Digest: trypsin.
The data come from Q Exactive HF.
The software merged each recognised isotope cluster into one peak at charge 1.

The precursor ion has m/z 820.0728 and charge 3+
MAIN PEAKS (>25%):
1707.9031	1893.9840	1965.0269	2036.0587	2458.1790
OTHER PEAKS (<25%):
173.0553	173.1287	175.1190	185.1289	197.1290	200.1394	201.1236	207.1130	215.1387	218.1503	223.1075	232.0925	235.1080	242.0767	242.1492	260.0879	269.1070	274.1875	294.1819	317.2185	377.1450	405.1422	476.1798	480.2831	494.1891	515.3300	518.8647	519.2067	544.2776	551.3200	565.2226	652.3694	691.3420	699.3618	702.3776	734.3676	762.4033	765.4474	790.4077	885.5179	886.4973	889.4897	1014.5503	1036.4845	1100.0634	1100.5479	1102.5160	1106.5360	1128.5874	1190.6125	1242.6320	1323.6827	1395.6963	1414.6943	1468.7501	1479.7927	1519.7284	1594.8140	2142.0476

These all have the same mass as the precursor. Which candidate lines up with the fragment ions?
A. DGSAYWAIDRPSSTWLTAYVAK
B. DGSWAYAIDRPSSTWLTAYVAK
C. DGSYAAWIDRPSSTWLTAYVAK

C; DGSYAAWIDRPSSTWLTAYVAK.

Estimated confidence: confident
Fragment matches:
218.1503 y2 +AK
317.2185 y3 +V
480.2831 y4 +Y
551.3200 y5 +A
652.3694 y6 +T
765.4474 y7 +L
1323.6827 y12
1479.7927 y13 +R
1594.8140 y14 +D
1707.9031 y15 +I
1893.9840 y16 +W
1965.0269 y17 +A
2036.0587 y18 +A
1100.0634 y19++ +Y
173.0553 b2 +DG
260.0879 b3 +S
494.1891 b5 +YA
565.2226 b6 +A
200.1394 y2-H2O
201.1236 y2-NH3
242.0767 b3-H2O
405.1422 b4-H2O
476.1798 b5-H2O
232.0925 a3
197.1290 int. LT-H2O
207.1130 int. YA-CO
215.1387 int. LT
235.1080 int. YA